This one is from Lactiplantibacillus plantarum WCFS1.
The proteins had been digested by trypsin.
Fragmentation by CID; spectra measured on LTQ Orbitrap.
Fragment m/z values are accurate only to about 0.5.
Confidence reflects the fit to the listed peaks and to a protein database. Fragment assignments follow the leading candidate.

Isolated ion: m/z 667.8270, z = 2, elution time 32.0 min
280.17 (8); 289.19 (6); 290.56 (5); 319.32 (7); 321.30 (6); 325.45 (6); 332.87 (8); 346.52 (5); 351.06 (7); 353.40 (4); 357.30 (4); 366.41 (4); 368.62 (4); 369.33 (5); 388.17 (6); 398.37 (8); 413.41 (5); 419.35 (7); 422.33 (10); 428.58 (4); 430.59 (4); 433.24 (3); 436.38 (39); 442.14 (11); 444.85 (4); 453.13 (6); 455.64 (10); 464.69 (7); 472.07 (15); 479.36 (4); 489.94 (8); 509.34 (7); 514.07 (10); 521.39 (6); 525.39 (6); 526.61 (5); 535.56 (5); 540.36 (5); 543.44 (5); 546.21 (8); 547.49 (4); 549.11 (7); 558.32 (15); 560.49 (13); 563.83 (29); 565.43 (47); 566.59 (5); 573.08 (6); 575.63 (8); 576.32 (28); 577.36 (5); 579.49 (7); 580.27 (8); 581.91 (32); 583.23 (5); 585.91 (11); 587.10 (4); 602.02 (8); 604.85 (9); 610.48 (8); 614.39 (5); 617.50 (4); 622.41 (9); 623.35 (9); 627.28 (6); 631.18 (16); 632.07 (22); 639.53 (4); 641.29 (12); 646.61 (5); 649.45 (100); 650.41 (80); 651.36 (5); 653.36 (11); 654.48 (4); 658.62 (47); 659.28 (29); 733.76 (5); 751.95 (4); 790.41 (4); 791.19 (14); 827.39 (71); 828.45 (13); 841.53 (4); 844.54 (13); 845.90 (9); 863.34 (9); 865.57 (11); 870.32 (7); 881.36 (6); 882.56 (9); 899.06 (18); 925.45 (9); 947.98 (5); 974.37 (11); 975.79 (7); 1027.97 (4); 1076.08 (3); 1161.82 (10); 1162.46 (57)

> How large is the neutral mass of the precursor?
1333.639 Da, where the mass equals 2 times (m/z − 1.00728).

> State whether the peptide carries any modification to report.
Modifications to report: none.

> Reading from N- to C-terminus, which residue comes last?
R = arginine.

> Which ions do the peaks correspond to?
827.39	y6
1162.46	y9
658.62	precursor-H2O++
565.43	y4
436.38	y3
581.91	y9++
828.45	y6 M+1
653.36	b6-H2O
974.37	y7
289.19	y2
881.36	b8-H2O
566.59	y4 M+1
654.48	b6-H2O M+1

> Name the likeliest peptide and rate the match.
TASTFYVEFNR 99%

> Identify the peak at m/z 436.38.
Identity of m/z 436.38: y3 - the last 3 residues (FNR), charge 1+.

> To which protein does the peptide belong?
Oligopeptide ABC transporter, substrate binding protein (oppA, F9UN51), residues 287 to 297.

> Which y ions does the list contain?
y2, y3, y4, y6, y7 and y9.

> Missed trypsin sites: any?
There are none.